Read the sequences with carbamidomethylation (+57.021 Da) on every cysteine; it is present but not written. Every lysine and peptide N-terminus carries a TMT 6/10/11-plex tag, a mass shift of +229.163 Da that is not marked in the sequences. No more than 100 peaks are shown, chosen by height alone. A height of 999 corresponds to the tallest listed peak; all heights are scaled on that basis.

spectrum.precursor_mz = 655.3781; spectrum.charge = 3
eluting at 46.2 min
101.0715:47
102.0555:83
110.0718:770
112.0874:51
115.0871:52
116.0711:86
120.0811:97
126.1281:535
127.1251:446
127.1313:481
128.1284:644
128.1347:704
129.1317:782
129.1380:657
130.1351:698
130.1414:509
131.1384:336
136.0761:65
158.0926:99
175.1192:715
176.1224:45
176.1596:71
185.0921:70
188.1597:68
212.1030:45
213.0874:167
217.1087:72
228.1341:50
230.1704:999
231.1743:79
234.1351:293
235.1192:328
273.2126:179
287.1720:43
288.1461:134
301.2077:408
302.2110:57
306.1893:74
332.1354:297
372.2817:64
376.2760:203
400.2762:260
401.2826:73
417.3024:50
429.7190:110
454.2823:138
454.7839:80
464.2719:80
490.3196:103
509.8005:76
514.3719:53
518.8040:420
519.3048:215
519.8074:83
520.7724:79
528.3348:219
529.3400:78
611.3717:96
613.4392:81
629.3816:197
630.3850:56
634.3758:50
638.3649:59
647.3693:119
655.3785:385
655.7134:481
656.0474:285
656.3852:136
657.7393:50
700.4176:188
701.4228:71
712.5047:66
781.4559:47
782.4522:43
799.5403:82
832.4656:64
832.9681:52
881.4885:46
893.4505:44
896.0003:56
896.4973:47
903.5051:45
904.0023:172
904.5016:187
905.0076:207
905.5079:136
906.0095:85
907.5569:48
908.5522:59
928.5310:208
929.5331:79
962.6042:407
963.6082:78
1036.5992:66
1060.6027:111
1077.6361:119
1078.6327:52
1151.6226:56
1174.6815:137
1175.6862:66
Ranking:
1. AVQTALDEFKVER - confident
Modifications: only the fixed ones | Calculated monoisotopic mass: 1963.1144 Da | Precursor mass error: -1.0 ppm | Backbone bonds with an ion: 10 of 12 | Protein match: RB1-inducible coiled-coil protein 1 (Rb1cc1, Q9ESK9) | Location: 1237-1249 | Protein's organism: Mus musculus | Precursor neutral mass: 1963.112 Da | Stretches of unproven order: F9-K10, V11-E12
Peak identities: 175.1192 [y1]; 907.5569 [y5]; 454.2823 [y5²⁺]; 1036.5992 [y6]; 518.8040 [y6²⁺]; 1151.6226 [y7]; 832.4656 [y12²⁺]; 301.2077 [b1]; 400.2762 [b2]; 528.3348 [b3]; 629.3816 [b4]; 700.4176 [b5]; 928.5310 [b7]; 781.4559 [b10²⁺]; 158.0926 [y1-NH3]; 509.8005 [y6-H2O²⁺]; 611.3717 [b4-H2O]; 273.2126 [a1]; 372.2817 [a2]; 655.3785 [p³⁺]; 634.3758 [int. EFK]; 101.0715 [immonium Q]; 102.0555 [immonium E]; 112.0874 [immonium R-NH3]; 120.0811 [immonium F]; 230.1704 [tag ion]; 126.1281 [reporter]; 127.1251 [reporter]; 127.1313 [reporter]; 128.1284 [reporter]; 128.1347 [reporter]; 129.1317 [reporter]; 129.1380 [reporter]; 130.1351 [reporter]; 130.1414 [reporter]; 131.1384 [reporter]; 176.1224 [y1 13C]; 231.1743 [tag ion 13C]; 302.2110 [b1 13C]; 401.2826 [b2 13C]; 454.7839 [y5²⁺ 13C]; 519.3048 [y6²⁺ 13C]; 519.8074 [y6²⁺ 13C2]; 529.3400 [b3 13C]; 630.3850 [b4 13C]; 655.7134 [p³⁺ 13C]; 656.0474 [p³⁺ 13C2]; 656.3852 [p³⁺ 13C3]; 701.4228 [b5 13C]; 832.9681 [y12²⁺ 13C]; 929.5331 [b7 13C]

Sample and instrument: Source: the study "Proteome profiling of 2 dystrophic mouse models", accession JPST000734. Derived from Mus musculus. Conditions of this sample: strain: C57BL/6 background; material: tibialis anterior muscle; health: mixed: healthy and Duchenne muscular dystrophy models; time: 16 weeks of age; multiplexed genotypes: wild type, mdx, mdx52 (3 mice each); fraction: IEF fraction 67. Digested with trypsin. Peptides were fragmented with HCD and the spectra were recorded on Q Exactive.